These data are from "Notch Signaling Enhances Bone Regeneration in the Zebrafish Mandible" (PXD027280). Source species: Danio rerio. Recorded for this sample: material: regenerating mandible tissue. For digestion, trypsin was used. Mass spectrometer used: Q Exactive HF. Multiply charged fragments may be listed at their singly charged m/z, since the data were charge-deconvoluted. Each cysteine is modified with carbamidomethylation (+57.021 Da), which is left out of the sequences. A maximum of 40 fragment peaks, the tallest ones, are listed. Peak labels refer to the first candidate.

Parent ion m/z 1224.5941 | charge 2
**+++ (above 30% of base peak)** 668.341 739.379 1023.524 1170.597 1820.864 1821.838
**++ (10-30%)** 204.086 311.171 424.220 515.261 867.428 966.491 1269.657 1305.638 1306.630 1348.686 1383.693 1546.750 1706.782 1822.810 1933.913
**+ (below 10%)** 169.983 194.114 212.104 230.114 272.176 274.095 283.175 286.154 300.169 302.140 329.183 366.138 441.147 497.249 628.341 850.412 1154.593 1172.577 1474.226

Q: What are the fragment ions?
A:
ion	m/z
y4	424.22
y6 +PF	668.34
y7 +A	739.38
y8 +Q	867.43
y9 +V	966.49
y10 +G	1023.52
y11 +F	1170.60
y12 +V	1269.66
y13 +N	1383.69
y14 +Y	1546.75
y15 +C	1706.78
y16 +N	1820.86
y17 +I	1933.91
b3 +AGT	230.11
b4 +V	329.18
b5 +W	515.26
b6 +I	628.34
y8-NH3	850.41
b3-H2O	212.10
b4-H2O	311.17
b5-H2O	497.25
int. WI-CO	272.18
int. VW	286.15
int. WI	300.17

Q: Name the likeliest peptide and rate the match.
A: AGTVWINCYNVFGVQAPFGGYK
Probability correct: 0.99
Lower-ranked matches: none